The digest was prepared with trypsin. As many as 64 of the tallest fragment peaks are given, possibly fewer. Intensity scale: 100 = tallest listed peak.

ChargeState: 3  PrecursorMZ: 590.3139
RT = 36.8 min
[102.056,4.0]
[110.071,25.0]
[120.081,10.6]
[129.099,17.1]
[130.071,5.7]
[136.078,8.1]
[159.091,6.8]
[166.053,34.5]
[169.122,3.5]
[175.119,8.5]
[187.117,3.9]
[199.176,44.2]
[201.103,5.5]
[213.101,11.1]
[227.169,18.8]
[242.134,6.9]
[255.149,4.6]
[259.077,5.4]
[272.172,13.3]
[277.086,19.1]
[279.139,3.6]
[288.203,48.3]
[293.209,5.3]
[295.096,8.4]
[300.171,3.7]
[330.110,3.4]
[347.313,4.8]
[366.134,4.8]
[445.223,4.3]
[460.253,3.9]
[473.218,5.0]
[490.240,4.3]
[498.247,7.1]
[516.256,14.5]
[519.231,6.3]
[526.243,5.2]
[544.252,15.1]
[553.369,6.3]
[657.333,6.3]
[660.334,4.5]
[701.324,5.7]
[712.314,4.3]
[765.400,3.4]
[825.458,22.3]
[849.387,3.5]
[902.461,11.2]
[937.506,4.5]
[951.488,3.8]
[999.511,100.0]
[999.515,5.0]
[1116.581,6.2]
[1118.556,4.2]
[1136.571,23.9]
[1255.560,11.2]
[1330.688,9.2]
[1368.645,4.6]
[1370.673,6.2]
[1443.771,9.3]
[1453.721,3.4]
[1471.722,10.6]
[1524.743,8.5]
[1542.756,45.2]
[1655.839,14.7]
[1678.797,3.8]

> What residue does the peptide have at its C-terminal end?
That is arginine (R).

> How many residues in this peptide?
A total of 16 residues.

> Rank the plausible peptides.
  ILATSFHPELAEGDIR (confident, 99%)

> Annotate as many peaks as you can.
175.119 y1; 288.203 y2; 460.253 y4; 660.334 y6; 902.461 y8; 999.511 y9; 1136.571 y10; 1370.673 y12; 1471.722 y13; 1542.756 y14; 1655.839 y15; 1118.556 y10-18; 1453.721 y13-18; 1524.743 y14-18; 473.218 int(TSFH); 102.056 E immonium; 110.071 H immonium; 120.081 F immonium